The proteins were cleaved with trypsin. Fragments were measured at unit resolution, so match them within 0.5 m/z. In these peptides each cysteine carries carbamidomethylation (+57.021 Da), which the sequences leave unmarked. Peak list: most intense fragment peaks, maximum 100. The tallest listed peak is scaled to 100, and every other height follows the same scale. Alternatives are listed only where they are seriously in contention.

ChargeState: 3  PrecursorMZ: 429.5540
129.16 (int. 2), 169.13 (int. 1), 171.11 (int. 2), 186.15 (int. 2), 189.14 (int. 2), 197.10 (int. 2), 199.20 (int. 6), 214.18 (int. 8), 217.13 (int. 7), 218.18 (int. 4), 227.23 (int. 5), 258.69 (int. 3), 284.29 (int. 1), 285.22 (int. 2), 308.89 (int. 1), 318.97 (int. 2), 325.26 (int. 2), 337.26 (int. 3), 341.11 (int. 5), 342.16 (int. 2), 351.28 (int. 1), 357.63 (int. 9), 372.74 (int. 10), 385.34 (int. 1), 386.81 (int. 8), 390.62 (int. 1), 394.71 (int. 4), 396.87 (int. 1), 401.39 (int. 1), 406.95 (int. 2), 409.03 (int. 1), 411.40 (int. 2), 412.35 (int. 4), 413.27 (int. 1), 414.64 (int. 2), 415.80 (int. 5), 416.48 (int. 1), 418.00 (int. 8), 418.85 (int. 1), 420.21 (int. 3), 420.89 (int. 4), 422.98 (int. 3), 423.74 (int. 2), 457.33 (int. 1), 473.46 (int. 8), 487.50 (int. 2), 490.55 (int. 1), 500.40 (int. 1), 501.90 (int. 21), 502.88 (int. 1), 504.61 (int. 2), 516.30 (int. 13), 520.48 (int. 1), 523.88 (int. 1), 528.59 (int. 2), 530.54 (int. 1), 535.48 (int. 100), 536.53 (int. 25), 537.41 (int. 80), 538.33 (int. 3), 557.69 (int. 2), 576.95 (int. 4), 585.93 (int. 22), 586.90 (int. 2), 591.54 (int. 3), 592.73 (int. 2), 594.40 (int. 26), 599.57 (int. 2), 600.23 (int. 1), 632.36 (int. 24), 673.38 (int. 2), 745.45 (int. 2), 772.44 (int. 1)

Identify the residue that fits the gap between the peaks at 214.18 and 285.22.
The gap amounts to 71.04; the matching residue is alanine (A) at residue mass 71.04.

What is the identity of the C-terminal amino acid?
Arginine, written R.

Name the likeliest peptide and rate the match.
VNAGDEYIHLR [99%]

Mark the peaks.
214.18 -> b2, 285.22 -> b3, 415.80 -> y6 2+, 473.46 -> y7 2+, 501.90 -> y8 2+, 537.41 -> y9 2+, 594.40 -> y10 2+

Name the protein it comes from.
Cystatin-B (CGI_10013261, K1PZP9), residues 95 to 105 (shared; other genes: 1).

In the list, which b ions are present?
b2 and b3.